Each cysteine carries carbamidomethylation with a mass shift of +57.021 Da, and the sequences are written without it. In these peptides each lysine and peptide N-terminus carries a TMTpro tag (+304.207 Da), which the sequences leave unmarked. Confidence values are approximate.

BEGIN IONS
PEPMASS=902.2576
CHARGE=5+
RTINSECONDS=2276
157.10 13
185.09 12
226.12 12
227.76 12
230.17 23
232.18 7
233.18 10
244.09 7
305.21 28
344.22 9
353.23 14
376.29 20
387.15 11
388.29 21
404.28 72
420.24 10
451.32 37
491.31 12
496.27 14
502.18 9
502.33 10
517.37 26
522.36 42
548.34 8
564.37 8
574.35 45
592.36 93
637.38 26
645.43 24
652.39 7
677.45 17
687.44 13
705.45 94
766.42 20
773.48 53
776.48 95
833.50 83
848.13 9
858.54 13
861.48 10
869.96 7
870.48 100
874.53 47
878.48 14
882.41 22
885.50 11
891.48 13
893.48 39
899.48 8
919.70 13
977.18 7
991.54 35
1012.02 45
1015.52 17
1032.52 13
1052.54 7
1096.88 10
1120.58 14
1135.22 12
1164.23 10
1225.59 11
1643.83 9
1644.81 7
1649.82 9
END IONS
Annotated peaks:
157.10,internal-PS-28
185.09,internal-PS
226.12,internal-PQ
305.21,whole tag
376.29,a1
387.15,internal-PSSD
404.28,b1
451.32,y1
491.31,b2
496.27,y6^2+
502.18,internal-PSSDD
522.36,y2
564.37,a3
574.35,b3-18
592.36,b3
637.38,y3
677.45,a4
687.44,b4-18
705.45,b4
766.42,y4
776.48,b5
833.50,b6
848.13,y14^3+
977.18,y17^3+
991.54,y6
1012.02,y12^2+
1015.52,y18^3+
1032.52,internal-PEKEDE
1096.88,y20^3+
1120.58,y7
1135.22,y21^3+
1164.23,y22^3+
1225.59,y24^3+
1644.81,y20^2+
Proposed sequence: VSTLAGPSSDDEN(deam)EEESKPEKEDEPQEDAK (prob. 60%); else VSTLAGPSSDDENEEESKPEKEDEPQEDAK at M+1 (prob. 30%)
Either deamidation, or the instrument picked a heavier isotope.
Protein match: E3 ubiquitin-protein ligase HECTD1 (HECTD1, Q9ULT8) | Location: 624-653 | Precursor neutral mass: 4506.252 Da

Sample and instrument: Sample source (organism): Homo sapiens. Experimental condition: material: cells. Protein digestion was performed with trypsin. The technique used to fragment the peptides was HCD.